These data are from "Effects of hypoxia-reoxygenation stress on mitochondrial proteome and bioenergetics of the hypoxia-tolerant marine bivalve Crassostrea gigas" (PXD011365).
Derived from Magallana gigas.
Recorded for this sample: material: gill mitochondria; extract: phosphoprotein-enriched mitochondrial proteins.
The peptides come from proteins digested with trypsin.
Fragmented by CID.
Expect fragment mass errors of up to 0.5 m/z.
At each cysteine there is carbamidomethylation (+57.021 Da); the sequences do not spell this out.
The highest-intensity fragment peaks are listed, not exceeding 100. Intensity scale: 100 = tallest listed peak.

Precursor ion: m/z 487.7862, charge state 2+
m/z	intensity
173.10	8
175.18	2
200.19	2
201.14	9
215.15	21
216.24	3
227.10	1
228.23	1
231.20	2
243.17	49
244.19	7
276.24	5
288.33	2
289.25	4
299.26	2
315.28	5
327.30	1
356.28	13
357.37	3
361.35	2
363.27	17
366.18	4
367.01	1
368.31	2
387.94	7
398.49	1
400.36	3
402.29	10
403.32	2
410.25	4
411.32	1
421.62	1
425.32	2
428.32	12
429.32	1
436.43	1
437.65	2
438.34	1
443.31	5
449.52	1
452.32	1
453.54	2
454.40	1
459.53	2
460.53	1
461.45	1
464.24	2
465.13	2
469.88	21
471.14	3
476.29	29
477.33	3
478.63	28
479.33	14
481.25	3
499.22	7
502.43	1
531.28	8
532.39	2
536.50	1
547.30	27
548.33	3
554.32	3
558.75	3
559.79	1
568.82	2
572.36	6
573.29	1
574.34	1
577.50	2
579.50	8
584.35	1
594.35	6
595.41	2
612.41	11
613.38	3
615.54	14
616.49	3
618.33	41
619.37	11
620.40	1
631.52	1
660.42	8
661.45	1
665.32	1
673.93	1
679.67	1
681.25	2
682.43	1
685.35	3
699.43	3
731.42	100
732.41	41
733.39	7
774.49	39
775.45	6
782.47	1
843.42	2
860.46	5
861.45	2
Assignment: SINLALSTR (confidence 0.99)
PTMs: none; Elemental formula: C41H75N13O14; Precursor error: +2.3 ppm; Intensity explained: 33%; Cleavages seen: 7 of 8; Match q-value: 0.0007
Ion assignments: a2 = 173.10, y1 = 175.18, b2 = 201.14, y2 = 276.24, b3 = 315.28, y3 = 363.27, b4-H2O = 410.25, b4 = 428.32, b4 isotope = 429.32, y4 = 476.29, y4 isotope = 477.33, parent-H2O²⁺ = 478.63, b5-H2O = 481.25, b5 = 499.22, y5 = 547.30, y5 isotope = 548.33, b6-H2O = 594.35, b6 = 612.41, b6 isotope = 613.38, y6 = 660.42, y6 isotope = 661.45, b7 = 699.43, y7 = 774.49, y7 isotope = 775.45